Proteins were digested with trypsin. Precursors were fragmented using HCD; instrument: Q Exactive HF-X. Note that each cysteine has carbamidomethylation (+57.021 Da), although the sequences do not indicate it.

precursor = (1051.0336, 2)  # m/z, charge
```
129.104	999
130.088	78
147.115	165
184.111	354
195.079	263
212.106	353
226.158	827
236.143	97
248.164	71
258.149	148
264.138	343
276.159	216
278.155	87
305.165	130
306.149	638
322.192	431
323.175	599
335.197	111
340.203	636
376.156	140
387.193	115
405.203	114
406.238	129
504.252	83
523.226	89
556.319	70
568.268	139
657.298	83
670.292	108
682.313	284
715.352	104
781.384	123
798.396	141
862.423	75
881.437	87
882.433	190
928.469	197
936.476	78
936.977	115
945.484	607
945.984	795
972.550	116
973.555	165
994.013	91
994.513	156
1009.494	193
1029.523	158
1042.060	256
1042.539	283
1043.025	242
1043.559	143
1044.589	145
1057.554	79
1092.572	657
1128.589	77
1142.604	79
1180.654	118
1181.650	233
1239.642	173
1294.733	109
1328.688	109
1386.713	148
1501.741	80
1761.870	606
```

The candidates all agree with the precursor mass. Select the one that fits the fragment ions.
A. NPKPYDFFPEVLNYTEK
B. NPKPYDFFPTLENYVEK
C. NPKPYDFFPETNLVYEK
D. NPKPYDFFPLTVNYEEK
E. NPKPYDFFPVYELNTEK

Option: D; peptide: NPKPYDFFPLTVNYEEK.

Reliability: 0.99
Ion assignments:
- 129.104: y1-H2O
- 130.088: y1-NH3
- 147.115: y1
- 184.111: a2
- 195.079: b2-NH3
- 212.106: b2
- 226.158: internal PK
- 258.149: y2-H2O
- 276.159: y2
- 322.192: b3-H2O
- 323.175: b3-NH3
- 340.203: b3
- 376.156: internal PYD
- 387.193: y3-H2O
- 405.203: y3
- 504.252: internal KPYD
- 523.226: internal PYDF
- 568.268: y4
- 670.292: internal PYDFF
- 682.313: y5
- 715.352: b6
- 781.384: y6
- 862.423: b7
- 881.437: y14^2+
- 882.433: y7
- 936.476: y15-H2O^2+
- 936.977: y15-NH3^2+
- 945.484: y15^2+
- 945.984: y15^2+ isotope
- 994.013: y16^2+
- 994.513: y16^2+ isotope
- 1009.494: b8
- 1092.572: y9
- 1239.642: y10
- 1386.713: y11
- 1501.741: y12
- 1761.870: y14
Looks chimeric with: EADYTLLLHAGPEIAVASTK (2+, m/z 1050.07): y2 248.164, y3 335.197, y4 406.238, y10 972.550, y12 1180.654